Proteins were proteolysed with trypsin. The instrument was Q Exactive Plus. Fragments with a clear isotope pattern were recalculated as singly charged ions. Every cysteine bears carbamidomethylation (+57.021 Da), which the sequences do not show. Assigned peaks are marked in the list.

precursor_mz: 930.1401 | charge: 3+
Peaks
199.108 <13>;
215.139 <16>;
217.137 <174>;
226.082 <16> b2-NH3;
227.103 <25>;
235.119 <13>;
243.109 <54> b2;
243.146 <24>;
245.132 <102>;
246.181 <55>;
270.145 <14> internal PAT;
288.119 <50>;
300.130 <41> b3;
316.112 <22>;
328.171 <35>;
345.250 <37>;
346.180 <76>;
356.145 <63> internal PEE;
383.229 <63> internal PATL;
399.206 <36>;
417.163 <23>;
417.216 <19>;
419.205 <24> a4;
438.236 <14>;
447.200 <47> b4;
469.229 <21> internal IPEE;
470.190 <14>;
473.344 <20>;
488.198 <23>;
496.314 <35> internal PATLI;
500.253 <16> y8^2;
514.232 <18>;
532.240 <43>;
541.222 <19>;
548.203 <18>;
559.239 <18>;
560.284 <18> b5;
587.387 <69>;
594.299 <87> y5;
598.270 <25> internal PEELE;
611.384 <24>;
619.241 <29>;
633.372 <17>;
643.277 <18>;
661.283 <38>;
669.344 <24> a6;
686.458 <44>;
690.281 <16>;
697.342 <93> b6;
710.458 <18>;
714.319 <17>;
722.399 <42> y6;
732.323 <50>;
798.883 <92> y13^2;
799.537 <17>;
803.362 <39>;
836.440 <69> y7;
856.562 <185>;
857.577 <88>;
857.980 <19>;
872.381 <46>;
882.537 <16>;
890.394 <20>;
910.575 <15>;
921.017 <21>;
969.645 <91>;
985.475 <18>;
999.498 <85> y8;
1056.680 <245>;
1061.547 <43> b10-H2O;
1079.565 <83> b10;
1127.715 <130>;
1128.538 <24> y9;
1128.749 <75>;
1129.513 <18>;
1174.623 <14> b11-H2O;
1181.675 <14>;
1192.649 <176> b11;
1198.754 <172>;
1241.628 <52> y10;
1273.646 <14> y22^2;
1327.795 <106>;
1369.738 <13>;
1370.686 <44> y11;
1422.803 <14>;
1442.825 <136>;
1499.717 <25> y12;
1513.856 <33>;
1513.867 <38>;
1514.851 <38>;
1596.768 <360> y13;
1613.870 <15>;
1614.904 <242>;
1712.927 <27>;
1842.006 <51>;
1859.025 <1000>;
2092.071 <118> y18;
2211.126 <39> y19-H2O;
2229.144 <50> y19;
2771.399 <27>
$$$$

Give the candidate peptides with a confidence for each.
{"NQGFIHPATLIPEELEYNKGYQAR": 0.99}

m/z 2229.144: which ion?
The peak at m/z 2229.144 is assigned to y19, which represents the last 19 residues (HPATLIPEELEYNKGYQAR), charge 1+.